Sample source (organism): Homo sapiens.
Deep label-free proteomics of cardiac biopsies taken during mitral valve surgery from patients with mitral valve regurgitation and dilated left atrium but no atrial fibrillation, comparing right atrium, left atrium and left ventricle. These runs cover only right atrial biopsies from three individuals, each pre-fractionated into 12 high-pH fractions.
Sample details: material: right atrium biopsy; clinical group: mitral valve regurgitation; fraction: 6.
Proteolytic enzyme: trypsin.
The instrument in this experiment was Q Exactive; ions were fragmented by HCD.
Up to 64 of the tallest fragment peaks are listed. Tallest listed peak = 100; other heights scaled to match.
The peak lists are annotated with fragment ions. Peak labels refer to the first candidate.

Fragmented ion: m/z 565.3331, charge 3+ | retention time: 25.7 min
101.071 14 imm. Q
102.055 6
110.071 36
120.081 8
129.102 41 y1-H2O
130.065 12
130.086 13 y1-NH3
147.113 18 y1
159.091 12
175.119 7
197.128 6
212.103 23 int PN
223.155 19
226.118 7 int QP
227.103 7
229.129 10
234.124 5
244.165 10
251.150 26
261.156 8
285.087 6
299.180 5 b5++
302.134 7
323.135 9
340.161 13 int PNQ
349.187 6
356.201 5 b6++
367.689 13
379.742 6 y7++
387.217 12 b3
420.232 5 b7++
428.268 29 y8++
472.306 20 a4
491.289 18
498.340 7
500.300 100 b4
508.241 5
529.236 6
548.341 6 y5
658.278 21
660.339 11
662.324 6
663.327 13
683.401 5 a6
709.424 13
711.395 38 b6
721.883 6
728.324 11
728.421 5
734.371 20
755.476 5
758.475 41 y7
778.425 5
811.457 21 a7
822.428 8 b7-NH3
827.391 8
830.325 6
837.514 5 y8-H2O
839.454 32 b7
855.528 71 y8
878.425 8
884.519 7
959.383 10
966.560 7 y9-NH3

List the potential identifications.
RMVIPNQPPLTATKK
Probability: 0.99

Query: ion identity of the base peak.
It is b4 at m/z 500.300: the first 4 residues (RMVI), charge 1+.